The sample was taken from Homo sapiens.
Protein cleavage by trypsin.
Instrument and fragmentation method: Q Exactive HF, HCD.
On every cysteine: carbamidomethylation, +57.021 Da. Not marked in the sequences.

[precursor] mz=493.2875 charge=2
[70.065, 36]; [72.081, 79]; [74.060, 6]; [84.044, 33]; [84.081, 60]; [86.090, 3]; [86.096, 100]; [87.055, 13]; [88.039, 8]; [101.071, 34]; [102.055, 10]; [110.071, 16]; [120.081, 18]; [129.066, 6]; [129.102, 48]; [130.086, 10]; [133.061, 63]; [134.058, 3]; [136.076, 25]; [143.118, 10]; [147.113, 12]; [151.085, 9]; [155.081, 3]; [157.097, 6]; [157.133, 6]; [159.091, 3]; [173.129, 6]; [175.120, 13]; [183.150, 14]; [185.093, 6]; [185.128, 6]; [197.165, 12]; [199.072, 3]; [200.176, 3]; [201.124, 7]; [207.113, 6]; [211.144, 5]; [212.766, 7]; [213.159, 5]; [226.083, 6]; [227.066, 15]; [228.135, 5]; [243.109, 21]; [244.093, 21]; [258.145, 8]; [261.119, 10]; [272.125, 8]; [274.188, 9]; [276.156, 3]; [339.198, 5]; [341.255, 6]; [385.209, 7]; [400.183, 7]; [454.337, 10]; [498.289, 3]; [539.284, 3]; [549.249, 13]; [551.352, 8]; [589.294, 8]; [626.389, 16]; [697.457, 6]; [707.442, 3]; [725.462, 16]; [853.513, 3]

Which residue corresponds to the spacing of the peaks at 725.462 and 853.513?
The gap amounts to 128.051; the matching residue is glutamine (Q) at residue mass 128.059.

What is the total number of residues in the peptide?
A total of 9 residues.

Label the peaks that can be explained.
y1 133.06
y2 261.12
b3 341.26
b4 454.34
b6 626.39
b7 725.46
b8 853.51
y2-H2O 243.11
y2-NH3 244.09
y4-NH3 400.18
b2-NH3 211.14
b5-H2O 551.35
b7-H2O 707.44
a2 200.18
a7 697.46
internal DGV 272.13
internal LDGV 385.21
V immonium 72.08
Q-NH3 immonium 84.04
K-NH3 immonium 84.08
L/I immonium 86.10
N immonium 87.06
D immonium 88.04
Q immonium 101.07

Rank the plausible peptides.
{"KVLLDGVQN": "99%"}